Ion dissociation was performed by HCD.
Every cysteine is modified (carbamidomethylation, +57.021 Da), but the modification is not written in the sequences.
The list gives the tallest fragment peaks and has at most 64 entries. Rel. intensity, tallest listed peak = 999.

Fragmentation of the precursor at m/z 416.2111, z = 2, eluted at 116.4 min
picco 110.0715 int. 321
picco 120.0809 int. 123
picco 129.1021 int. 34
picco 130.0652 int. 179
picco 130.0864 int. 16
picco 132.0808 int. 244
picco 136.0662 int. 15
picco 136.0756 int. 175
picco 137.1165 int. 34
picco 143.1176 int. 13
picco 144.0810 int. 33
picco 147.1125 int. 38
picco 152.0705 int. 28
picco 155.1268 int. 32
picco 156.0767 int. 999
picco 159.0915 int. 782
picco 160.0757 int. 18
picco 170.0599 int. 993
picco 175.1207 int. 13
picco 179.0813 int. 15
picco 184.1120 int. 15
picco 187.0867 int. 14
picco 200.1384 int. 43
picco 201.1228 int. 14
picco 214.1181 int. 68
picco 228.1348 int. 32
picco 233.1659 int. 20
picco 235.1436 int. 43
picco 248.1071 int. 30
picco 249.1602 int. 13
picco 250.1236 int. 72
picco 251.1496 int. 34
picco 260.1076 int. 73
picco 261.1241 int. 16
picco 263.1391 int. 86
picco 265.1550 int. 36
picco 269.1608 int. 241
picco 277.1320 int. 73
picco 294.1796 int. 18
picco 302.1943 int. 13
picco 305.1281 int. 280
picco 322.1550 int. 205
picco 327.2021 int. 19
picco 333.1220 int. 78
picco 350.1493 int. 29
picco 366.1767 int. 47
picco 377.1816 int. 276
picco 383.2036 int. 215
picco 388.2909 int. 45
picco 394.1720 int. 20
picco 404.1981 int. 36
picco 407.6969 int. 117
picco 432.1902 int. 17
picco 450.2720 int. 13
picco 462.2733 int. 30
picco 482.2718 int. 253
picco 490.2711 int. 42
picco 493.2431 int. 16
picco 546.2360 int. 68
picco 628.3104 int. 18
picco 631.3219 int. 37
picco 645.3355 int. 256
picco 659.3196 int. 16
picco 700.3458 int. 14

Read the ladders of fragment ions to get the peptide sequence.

The neutral mass calculated from the precursor m/z 416.2111 and charge 2+ is 830.408 Da.

Start at 19.018 (water plus a proton) and follow the y series from the C-terminus:
y1 156.0767: +137.0589 = H
y2 269.1608: +113.0841 = L/I
y3 383.2036: +114.0428 = N
y4 482.2718: +99.0682 = V
y5 645.3355: +163.0637 = Y
Last y ion to MH+: 186.08 = W

The peptide that matches is WYVNLH, with a calculated mass of 830.408 Da. The steps do not tell L from I, so the letters chosen there are not shown by the ladders.

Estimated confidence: firm
Peak annotations: y1 at 156.0767, imm W at 159.0915, imm H at 110.0715, int(YVN) at 377.1816, y5 at 645.3355, y4 at 482.2718, y2 at 269.1608, y3 at 383.2036, a2 at 322.1550, imm Y at 136.0756, prec-NH3++ at 407.6969, int(YV) at 263.1391, int(VN) at 214.1181, b4-NH3 at 546.2360, y3-NH3 at 366.1767, int(YV-CO) at 235.1436, int(NL-CO) at 200.1384, y2-H2O at 251.1496, int(NL) at 228.1348, b2 at 350.1493, int(VNL) at 327.2021, y5-NH3 at 628.3104, b5-NH3 at 659.3196